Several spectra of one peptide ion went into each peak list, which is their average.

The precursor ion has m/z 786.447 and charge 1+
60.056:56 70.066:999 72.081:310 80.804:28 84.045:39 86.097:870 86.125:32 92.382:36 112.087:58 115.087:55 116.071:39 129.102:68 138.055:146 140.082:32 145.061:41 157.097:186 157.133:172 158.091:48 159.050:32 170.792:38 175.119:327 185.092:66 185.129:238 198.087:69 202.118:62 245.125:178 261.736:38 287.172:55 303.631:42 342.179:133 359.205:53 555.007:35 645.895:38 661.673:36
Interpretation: LASGVPSR (high)
PTMs: none; Bonds covered: 3 of 7; Order not shown by the fragments: L1-A2, S3-V5, P6-S7
Interpreted peaks:
60.056 56 none
70.066 999 immonium P
72.081 310 immonium V
80.804 28 none
84.045 39 none
86.097 870 immonium L/I
86.125 32 none
92.382 36 none
112.087 58 immonium R-NH3
115.087 55 none
116.071 39 none
129.102 68 internal GV-CO
138.055 146 none
140.082 32 none
145.061 41 internal SG
157.097 186 internal GV
157.133 172 a2
158.091 48 none
159.050 32 none
170.792 38 none
175.119 327 y1
185.092 66 internal PS
185.129 238 b2
198.087 69 none
202.118 62 none
245.125 178 none
261.736 38 none
287.172 55 none
303.631 42 none
342.179 133 none
359.205 53 y3
555.007 35 none
645.895 38 none
661.673 36 none

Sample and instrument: For these spectra the fragmentation method was HCD.